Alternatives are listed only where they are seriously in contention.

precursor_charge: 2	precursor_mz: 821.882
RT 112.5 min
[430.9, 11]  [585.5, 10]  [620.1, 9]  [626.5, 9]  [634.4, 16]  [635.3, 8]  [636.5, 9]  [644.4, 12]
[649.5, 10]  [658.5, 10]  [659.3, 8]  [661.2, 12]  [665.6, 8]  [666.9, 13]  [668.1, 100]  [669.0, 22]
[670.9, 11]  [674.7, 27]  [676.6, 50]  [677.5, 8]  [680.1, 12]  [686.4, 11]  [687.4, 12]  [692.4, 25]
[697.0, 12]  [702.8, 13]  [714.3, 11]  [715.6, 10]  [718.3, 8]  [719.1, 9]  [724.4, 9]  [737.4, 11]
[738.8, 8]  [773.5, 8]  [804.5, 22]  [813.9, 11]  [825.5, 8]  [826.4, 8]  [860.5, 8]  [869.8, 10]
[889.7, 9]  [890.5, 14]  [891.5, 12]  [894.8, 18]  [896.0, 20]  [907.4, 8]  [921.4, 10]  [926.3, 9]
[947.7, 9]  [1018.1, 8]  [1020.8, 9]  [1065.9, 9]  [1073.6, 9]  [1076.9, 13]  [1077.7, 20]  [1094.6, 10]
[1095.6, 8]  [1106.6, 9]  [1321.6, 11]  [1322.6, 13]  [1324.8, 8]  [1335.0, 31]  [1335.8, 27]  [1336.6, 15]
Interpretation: LSEALAEDGSYNAVGF
Estimated confidence: uncertain, 45%
Peak labels: b6 = 585.5 | a7 = 686.4 | b7 = 714.3 | b13 = 1321.6

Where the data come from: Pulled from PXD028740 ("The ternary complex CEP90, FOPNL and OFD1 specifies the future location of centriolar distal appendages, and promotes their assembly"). Biological source: Homo sapiens. Sample conditions: strain: HEK293 Flp-In T-REx; material: centrosome-nucleus complexes; extract: streptavidin pull-down (BioID). The digestion used trypsin. For these measurements the instrument was Orbitrap Fusion and fragmentation was done by CID. Fragment masses are of low resolution, good to about 0.5 m/z.